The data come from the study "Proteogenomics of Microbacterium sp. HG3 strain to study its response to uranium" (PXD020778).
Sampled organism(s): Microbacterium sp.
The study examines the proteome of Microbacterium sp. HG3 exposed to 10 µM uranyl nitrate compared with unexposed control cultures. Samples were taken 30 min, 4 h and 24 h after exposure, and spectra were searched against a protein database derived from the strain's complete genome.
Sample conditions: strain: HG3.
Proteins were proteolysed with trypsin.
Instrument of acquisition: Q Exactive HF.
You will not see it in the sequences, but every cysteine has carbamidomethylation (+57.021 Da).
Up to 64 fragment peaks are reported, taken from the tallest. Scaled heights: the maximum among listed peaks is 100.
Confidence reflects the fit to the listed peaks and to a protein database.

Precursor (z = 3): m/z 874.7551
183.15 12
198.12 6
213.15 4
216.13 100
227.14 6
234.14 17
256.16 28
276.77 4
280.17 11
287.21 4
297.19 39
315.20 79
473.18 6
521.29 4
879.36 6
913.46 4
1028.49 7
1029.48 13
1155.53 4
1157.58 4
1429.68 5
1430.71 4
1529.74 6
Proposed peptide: SKVPSCQSGYVCLKDYTQSTVSK (fairly confident, 90%)
Chemical formula: C111H180N30O39S2; Error: -1.2 ppm; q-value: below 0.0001; Neutral mass: 2621.243 Da; Order not fixed by the main ion series: S1-K2, P4-V11, C12-K14, Y16-Q18, S19-V21, S22-K23
Fragment annotation:
ion	m/z
b2-H2O	198.12
b2	216.13
y2	234.14
a3	287.21
b3-H2O	297.19
b3	315.20
int(PSCQ)	473.18
y5	521.29
y8	913.46
y9	1028.49
y12	1429.68